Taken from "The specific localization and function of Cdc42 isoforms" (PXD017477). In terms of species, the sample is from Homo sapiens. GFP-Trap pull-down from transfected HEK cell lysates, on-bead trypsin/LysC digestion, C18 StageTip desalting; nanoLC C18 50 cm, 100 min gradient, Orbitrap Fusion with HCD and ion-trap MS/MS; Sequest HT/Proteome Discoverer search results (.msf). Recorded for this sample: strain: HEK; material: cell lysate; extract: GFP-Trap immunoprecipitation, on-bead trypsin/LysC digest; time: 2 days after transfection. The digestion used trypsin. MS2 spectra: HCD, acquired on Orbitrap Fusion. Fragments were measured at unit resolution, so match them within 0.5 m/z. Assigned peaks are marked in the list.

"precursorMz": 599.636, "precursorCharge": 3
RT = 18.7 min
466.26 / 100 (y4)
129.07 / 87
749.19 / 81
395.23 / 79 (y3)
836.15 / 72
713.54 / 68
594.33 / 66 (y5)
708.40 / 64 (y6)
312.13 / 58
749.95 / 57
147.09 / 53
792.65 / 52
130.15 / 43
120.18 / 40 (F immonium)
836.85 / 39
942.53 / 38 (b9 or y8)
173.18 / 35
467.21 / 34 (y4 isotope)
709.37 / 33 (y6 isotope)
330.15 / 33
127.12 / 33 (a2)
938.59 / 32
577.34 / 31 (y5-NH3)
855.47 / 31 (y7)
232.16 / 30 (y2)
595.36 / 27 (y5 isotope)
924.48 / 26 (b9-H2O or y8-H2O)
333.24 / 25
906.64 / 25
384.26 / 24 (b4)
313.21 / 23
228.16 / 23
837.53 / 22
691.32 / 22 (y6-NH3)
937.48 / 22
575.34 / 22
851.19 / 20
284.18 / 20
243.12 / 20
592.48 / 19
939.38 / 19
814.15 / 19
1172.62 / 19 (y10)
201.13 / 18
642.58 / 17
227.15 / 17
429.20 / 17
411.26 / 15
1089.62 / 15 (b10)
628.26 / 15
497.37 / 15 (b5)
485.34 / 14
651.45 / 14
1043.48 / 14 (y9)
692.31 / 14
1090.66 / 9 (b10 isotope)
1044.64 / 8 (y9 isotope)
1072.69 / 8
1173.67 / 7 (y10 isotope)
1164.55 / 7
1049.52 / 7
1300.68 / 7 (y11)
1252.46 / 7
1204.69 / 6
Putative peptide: GPQTLKETSFNQAYGR (prob. 0.99)
PTMs: none
Theoretical neutral mass: 1795.8853 Da
Source protein: Serine/threonine-protein kinase mTOR (MTOR, P42345)
Organism: Homo sapiens